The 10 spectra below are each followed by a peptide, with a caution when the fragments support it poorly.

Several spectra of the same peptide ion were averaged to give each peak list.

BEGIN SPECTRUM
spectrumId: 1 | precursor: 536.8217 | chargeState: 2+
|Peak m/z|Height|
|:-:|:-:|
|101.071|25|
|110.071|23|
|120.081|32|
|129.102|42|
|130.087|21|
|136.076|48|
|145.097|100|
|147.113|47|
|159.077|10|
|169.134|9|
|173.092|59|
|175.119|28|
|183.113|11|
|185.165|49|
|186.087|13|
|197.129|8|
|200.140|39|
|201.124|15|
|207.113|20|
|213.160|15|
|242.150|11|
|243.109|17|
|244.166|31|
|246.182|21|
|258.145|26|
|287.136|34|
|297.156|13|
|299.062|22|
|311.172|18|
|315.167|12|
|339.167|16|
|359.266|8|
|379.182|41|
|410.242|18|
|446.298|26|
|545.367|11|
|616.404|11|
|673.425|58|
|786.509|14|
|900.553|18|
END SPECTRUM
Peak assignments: 147.113 (y1) | 246.182 (y2) | 359.266 (y3) | 446.298 (y4) | 545.367 (y5) | 616.404 (y6) | 673.425 (y7) | 786.509 (y8) | 900.553 (y9) | 173.092 (b2) | 287.136 (b3) | 129.102 (y1-18) | 130.087 (y1-17) | 145.097 (a2) | 183.113 (internal SL-18) | 185.165 (internal LV-28) | 186.087 (internal AN) | 201.124 (internal SL) | 213.160 (internal LV) | 242.150 (internal LGA) | 258.145 (internal AVS) | 315.167 (internal GAVS)
Possible identities: {"TANLGAVSLVK": 0.99}

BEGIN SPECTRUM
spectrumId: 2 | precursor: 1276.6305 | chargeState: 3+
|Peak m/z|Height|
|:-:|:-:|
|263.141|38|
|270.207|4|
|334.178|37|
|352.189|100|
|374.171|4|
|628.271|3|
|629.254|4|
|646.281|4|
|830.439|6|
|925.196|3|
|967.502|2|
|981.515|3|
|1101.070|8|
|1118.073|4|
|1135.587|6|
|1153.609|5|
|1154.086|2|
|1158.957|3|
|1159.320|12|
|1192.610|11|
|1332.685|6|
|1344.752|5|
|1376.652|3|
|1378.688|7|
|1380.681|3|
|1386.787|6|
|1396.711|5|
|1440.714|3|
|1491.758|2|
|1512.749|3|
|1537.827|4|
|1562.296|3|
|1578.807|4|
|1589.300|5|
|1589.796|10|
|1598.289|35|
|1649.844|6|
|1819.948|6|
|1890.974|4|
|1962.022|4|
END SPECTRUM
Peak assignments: 830.439 (y9) | 967.502 (y10) | 1135.587 (y12) | 1192.610 (y13) | 1378.688 (y14) | 1578.807 (y16) | 1649.844 (y17) | 1819.948 (y19) | 1890.974 (y20) | 1962.022 (y21) | 981.515 (y21^2) | 1118.073 (y23^2) | 1440.714 (y30^2) | 1512.749 (y32^2)
Possible identities: {"STSTVRTAGSSGAN(deam)PFAC(cam)IAAGIASLWGPAHGGANEAALK": 0.80, "STSTVR(cit)TAGSSGANPFAC(cam)IAAGIASLWGPAHGGANEAALK": 0.10}

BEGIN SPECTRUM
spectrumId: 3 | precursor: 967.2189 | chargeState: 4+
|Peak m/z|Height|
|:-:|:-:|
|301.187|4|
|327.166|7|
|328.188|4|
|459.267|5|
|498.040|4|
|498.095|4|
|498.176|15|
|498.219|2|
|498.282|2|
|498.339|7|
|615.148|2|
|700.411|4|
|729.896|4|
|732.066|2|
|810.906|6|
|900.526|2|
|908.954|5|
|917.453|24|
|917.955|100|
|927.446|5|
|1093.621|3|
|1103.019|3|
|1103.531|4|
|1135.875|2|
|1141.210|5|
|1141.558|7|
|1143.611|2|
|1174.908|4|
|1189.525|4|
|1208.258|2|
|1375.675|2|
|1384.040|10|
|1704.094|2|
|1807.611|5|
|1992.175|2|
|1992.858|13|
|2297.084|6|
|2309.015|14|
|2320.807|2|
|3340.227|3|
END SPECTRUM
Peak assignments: 459.267 (y4) | 700.411 (y6) | 900.526 (y8) | 1143.611 (y10)
Possible identities: {"TTTVNGGTVHFKGEVVNAAC(cam)AVDAGS(ph)VDQTVQLGQVR": 0.40, "T(ph)TTVNGGTVHFKGEVVNAAC(cam)AVDAGSVDQTVQLGQVR": 0.10}

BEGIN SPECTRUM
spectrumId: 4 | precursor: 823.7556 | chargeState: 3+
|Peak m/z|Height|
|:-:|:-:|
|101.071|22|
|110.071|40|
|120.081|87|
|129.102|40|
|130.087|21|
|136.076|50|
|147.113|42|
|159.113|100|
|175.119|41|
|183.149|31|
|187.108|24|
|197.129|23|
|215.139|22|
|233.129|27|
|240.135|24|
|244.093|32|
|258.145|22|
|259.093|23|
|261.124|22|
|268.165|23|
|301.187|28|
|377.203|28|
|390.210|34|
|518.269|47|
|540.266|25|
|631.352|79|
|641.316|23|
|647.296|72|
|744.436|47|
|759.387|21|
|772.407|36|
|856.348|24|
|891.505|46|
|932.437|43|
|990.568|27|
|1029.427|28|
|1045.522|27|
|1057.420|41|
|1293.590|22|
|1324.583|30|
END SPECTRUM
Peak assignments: 175.119 (y1) | 390.210 (y4) | 518.269 (y5) | 631.352 (y6) | 744.436 (y7) | 891.505 (y8) | 990.568 (y9) | 187.108 (b2) | 159.113 (a2) | 197.129 (internal VP) | 244.093 (internal DQ) | 101.071 (imm. Q) | 110.071 (imm. H) | 120.081 (imm. F) | 136.076 (imm. Y)
Possible identities: {"SVPGGGVGPHLDQYDVFIIQGTGR": 0.90}

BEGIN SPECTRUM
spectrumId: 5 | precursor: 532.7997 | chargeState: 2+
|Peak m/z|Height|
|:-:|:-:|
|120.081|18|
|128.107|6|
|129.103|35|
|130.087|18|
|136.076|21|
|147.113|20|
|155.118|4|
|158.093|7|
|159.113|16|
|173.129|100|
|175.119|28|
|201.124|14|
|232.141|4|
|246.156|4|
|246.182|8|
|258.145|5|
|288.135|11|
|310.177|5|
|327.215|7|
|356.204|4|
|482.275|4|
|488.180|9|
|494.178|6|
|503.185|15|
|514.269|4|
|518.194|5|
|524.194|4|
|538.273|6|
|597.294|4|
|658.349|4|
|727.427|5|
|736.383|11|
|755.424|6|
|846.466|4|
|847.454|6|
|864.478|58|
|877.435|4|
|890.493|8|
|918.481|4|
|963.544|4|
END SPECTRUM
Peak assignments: 147.113 (y1) | 310.177 (y2) | 538.273 (y4) | 864.478 (y7) | 963.544 (y8) | 482.275 (y8^2) | 201.124 (b2) | 258.145 (b3) | 755.424 (b7) | 918.481 (b8) | 129.103 (y1-18) | 130.087 (y1-17) | 847.454 (y7-17) | 173.129 (a2) | 727.427 (a7) | 890.493 (a8) | 327.215 (internal GIR) | 136.076 (imm. Y)
Possible identities: {"TVGIRPMYK": 0.99}

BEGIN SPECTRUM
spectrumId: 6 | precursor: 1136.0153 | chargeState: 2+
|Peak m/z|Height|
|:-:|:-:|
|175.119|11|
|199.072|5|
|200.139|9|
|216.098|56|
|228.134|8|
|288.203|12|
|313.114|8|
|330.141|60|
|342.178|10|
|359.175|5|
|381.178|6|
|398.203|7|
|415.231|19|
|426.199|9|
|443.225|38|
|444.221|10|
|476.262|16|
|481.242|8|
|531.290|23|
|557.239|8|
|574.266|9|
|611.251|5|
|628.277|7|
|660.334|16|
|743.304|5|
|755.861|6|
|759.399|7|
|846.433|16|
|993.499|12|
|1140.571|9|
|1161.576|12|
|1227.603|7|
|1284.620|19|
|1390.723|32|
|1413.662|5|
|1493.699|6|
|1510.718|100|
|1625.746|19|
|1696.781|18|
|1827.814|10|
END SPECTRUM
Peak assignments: 175.119 (y1) | 288.203 (y2) | 531.290 (y5) | 660.334 (y6) | 759.399 (y7) | 846.433 (y8) | 993.499 (y9) | 1140.571 (y10) | 1227.603 (y11) | 1284.620 (y12) | 1413.662 (y13) | 1510.718 (y14) | 755.861 (y14^2) | 1625.746 (y15) | 1696.781 (y16) | 1827.814 (y17) | 216.098 (b2) | 1493.699 (y14-17) | 199.072 (b2-17) | 313.114 (b3-18) | 426.199 (b4-18) | 557.239 (b5-18) | 628.277 (b6-18) | 743.304 (b7-18) | 481.242 (internal FFSV)
Possible identities: {"TNN(deam)LMADPEGSFFSVEGGEIR": 0.90, "TN(deam)NLMADPEGSFFSVEGGEIR": 0.05}

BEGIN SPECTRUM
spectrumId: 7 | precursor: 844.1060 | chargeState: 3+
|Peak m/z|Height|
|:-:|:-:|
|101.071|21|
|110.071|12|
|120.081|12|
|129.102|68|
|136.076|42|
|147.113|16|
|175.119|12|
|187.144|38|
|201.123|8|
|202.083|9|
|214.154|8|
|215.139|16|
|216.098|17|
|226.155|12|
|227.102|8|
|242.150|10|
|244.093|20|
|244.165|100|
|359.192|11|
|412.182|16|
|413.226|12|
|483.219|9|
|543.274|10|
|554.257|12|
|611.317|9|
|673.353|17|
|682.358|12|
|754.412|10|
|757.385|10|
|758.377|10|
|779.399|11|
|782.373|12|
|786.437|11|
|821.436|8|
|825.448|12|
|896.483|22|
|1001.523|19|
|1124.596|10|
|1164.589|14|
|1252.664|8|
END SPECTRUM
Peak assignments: 147.113 (y1) | 244.165 (y2) | 359.192 (y3) | 673.353 (y6) | 786.437 (y7) | 1001.523 (y9) | 1164.589 (y10) | 215.139 (b2) | 754.412 (b7) | 825.448 (b8) | 413.226 (b8^2) | 896.483 (b9) | 1124.596 (b11) | 129.102 (y1-18) | 226.155 (y2-18) | 187.144 (a2) | 201.123 (internal LS) | 202.083 (internal SN) | 214.154 (internal QL-28) | 216.098 (internal SQ) | 227.102 (internal PE) | 242.150 (internal QL) | 412.182 (internal PEGQ) | 483.219 (internal PEGQA) | 554.257 (internal PEGQAA) | 101.071 (imm. Q) | 136.076 (imm. Y)
Possible identities: {"TLKPEGQAALDQ(deam)LYSQLSNLDPK": 0.99}

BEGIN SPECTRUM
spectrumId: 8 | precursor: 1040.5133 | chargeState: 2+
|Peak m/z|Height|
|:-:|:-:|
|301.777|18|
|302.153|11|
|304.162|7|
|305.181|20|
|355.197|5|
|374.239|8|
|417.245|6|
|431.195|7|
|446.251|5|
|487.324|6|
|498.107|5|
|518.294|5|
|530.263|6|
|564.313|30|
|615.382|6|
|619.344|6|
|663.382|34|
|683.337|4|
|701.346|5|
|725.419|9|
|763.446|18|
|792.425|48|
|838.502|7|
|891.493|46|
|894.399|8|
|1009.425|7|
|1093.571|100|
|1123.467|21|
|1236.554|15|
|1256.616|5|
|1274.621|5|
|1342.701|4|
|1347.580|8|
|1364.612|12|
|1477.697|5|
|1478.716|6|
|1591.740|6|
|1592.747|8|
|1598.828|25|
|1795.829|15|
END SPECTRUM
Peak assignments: 701.346 (b7) | 1274.621 (b14) | 1478.716 (b16) | 1592.747 (b17) | 355.197 (b4-18) | 683.337 (b7-18) | 1256.616 (b14-18)
Possible identities: {"TASLAQEGATSSAVGFNIQLN(deam)": 0.45, "TASLAQEGATSSAVGFN(deam)IQLN": 0.15}

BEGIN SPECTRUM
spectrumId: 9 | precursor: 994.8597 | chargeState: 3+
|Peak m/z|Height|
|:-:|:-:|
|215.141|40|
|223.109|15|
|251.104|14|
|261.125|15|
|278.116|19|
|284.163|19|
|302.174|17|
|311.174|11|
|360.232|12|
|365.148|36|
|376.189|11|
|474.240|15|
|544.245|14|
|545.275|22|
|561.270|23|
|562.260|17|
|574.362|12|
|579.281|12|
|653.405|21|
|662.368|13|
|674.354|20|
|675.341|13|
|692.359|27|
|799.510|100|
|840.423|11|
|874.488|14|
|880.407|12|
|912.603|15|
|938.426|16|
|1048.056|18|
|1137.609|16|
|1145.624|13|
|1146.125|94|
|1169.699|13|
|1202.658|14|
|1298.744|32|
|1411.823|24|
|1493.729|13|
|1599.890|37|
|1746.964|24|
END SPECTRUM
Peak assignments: 360.232 (y3) | 574.362 (y5) | 799.510 (y7) | 912.603 (y8) | 1169.699 (y10) | 1298.744 (y11) | 1411.823 (y12) | 1599.890 (y14) | 1746.964 (y15) | 1048.056 (y18^2) | 1146.125 (y20^2) | 1202.658 (y21^2) | 215.141 (b2) | 302.174 (b3) | 579.281 (b5) | 692.359 (b6) | 1137.609 (y20-17^2) | 284.163 (b3-18) | 561.270 (b5-18) | 562.260 (b5-17) | 674.354 (b6-18) | 675.341 (b6-17) | 223.109 (internal SY-28) | 251.104 (internal SY) | 278.116 (internal YN) | 365.148 (internal SYN) | 474.240 (internal PVYN) | 545.275 (internal PVYNA) | 653.405 (internal PKTLNV)
Possible identities: {"TISYNLPVYNAFGMIEQEIPKTLNVK": 0.99}

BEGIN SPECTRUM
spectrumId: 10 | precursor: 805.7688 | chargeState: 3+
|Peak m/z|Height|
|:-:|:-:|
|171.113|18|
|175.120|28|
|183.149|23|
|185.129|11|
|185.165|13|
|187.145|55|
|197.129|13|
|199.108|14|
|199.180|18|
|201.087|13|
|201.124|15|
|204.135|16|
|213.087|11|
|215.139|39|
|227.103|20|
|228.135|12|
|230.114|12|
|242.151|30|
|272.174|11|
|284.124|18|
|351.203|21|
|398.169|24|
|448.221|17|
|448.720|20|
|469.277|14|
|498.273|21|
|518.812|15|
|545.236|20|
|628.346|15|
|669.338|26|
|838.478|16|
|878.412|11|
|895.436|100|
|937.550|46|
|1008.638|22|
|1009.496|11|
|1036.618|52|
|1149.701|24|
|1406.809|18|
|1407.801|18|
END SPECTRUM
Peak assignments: 204.135 (y2) | 351.203 (y3) | 498.273 (y4) | 1009.496 (y9) | 215.139 (b2) | 628.346 (b5) | 838.478 (b7) | 937.550 (b8) | 469.277 (b8^2) | 1036.618 (b9) | 518.812 (b9^2) | 1149.701 (b10) | 1406.809 (b12) | 878.412 (y8-18) | 197.129 (b2-18) | 187.145 (a2) | 199.108 (internal PE-28) | 227.103 (internal PE) | 242.151 (internal LQ) | 284.124 (internal PEG) | 1407.801 (b12 isotope)
Possible identities: {"TIEQRPLVVLQEIPEGN(deam)FFGK": 0.65, "TIEQRPLVVLQ(deam)EIPEGNFFGK": 0.35}

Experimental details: The sample material stems from Escherichia coli. MS/MS fragmentation: HCD.